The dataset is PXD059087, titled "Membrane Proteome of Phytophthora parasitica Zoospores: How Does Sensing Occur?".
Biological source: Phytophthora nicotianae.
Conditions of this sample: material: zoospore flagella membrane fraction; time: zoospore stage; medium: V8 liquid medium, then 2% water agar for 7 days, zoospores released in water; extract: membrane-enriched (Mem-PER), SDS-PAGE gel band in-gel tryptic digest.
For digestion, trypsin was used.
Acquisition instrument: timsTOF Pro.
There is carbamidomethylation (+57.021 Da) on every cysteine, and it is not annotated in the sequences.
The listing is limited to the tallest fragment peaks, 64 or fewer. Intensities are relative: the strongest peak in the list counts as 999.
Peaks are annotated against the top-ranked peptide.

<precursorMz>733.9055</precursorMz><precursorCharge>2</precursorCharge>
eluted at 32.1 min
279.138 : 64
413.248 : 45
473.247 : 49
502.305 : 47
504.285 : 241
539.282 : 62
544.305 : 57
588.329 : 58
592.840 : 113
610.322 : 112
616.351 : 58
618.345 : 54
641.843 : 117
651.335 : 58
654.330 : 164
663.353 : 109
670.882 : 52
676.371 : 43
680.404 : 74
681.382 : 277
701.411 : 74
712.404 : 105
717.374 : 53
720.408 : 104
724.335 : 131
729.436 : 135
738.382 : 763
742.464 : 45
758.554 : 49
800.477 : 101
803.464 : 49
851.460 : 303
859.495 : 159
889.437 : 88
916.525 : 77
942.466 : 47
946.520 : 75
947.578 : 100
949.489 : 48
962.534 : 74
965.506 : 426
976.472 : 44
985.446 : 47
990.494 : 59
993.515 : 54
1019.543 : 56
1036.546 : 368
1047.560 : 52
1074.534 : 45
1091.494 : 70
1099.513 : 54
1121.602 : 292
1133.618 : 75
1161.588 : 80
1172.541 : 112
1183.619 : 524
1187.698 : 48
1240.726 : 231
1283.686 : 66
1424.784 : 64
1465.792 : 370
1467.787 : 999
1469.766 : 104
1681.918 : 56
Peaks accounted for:
* 539.282 = y5
* 610.322 = y6 +A
* 738.382 = y8 +GA
* 851.460 = y9 +L
* 965.506 = y10 +N
* 1036.546 = y11 +A
* 1183.619 = y12 +F
* 641.843 = y13^2 +V
* 502.305 = b5
* 616.351 = b6 +N
* 729.436 = b7 +L
* 663.353 = y7-H2O
* 413.248 = b4-H2O
* 712.404 = b7-NH3
Proposed sequence: ALVFANLGAAYGTAK (99%)
PTMs: none
Monoisotopic mass: 1465.7929 Da
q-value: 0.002
Observed mass: 1465.796 Da